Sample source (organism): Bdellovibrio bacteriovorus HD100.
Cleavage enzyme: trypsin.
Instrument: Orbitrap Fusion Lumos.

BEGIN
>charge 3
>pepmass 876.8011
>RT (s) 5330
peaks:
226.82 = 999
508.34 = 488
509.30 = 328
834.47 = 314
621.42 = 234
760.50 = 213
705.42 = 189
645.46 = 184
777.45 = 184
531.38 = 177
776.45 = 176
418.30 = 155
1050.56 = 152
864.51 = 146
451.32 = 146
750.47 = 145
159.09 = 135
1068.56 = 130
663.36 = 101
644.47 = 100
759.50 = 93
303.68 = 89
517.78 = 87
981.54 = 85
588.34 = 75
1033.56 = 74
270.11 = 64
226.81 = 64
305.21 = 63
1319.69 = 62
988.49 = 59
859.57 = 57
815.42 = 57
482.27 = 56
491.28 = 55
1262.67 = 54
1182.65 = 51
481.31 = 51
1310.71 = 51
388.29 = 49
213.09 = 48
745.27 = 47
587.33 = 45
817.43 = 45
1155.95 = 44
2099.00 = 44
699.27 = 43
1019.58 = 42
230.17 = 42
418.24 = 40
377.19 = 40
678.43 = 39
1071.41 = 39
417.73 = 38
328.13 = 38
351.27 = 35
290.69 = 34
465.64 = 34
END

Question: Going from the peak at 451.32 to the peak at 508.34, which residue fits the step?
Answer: The residue mass of glycine (G) is 57.02, which matches the gap of 57.02.

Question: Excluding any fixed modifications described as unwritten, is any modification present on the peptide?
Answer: Yes, it has a TMTpro tag on the N-terminus and a TMTpro tag on K18.

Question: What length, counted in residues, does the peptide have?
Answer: 18 residues long.

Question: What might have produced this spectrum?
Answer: {"(tmtpro)-GFPVEFSIQGPDWNELGK(tmtpro)": 0.99}

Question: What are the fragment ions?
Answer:
159.09  imm. W
213.09  internal PD
270.11  internal GPD
305.21  intact tag
451.32  y1
481.31  a2
508.34  y2
509.30  b2
621.42  y3
705.42  b4
750.47  y4
815.42  y12-H2O 2+
834.47  b5
864.51  y5
981.54  b6
1033.56  y6-NH3
1050.56  b7-H2O
1068.56  b7
1262.67  y8
1319.69  y9
Probable second peptide in the scan: (tmtpro)-ADTALWALYDSQGNPMPLMAR/3 at m/z 875.78, with y3 377.19, b2 491.28, y5 587.33, b4 663.36, b5 776.45